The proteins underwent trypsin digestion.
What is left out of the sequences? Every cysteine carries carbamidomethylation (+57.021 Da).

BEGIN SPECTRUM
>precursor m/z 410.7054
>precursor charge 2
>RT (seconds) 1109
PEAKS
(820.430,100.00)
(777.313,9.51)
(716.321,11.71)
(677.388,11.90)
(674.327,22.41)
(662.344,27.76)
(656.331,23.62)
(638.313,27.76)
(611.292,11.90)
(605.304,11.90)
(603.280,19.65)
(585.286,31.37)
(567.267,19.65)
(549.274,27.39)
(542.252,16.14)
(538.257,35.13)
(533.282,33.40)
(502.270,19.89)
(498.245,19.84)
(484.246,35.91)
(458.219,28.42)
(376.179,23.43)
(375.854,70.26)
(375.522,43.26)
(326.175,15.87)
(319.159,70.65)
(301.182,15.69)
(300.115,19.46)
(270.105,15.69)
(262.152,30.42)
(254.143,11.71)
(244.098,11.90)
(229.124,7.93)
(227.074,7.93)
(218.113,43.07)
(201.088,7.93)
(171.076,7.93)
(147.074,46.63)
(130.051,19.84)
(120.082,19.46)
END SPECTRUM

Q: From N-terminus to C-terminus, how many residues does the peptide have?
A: Length: 8 residues.

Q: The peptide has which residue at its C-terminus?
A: Glutamine, symbol Q.

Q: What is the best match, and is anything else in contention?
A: ASETLTAQ (confidence 99%)

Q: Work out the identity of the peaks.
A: y1-NH3 (130.051) | y1 (147.074) | y2-NH3 (201.088) | y2 (218.113) | b3-H2O (270.105) | y3 (319.159) | b5-H2O (484.246) | b5 (502.270) | y5 (533.282) | b6-H2O (585.286) | b6 (603.280) | b7-H2O (656.331) | y6 (662.344) | b7 (674.327)

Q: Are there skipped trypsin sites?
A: No, none.

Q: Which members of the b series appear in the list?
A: b5, b6 and b7.

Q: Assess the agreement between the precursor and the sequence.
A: The calculated m/z is 410.7060, so the error is -1.4 ppm.